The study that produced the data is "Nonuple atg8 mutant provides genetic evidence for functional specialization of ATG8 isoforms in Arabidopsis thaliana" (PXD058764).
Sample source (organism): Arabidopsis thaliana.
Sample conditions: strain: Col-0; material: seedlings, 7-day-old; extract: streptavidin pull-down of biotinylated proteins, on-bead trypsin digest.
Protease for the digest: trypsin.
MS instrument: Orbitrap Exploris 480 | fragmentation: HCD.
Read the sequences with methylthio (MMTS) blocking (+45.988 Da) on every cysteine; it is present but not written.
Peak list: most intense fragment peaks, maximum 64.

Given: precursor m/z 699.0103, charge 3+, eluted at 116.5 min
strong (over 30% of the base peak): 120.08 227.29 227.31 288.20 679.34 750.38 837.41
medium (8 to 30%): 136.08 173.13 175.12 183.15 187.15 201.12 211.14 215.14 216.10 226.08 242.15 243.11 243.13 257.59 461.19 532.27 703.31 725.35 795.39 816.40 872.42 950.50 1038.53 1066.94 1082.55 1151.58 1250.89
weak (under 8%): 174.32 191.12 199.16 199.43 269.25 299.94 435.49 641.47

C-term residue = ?
Arginine, i.e. R.

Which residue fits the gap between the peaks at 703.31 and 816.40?
The distance between the peaks is 113.09, which fits the residue mass of leucine or isoleucine (L/I), 113.08.

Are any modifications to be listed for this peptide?
No, none.

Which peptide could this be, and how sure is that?
GGMSQEIIQNSLSAFEDIR
ID confidence: firm

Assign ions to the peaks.
imm(F) 120.08 | SL-CO internal 173.13 | y_1 175.12 | SL internal 201.12 | EI-CO internal 215.14 | SQ internal 216.10 | IQ internal 242.15 | QN internal 243.11 | EI internal 243.13 | y_2 288.20 | b_5 461.19 | y_4 532.27 | y_5 679.34 | b_7 703.31 | y_6 750.38 | b_8 816.40 | y_7 837.41 | y_8 950.50 | y_10 1151.58

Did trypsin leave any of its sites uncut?
Zero missed sites.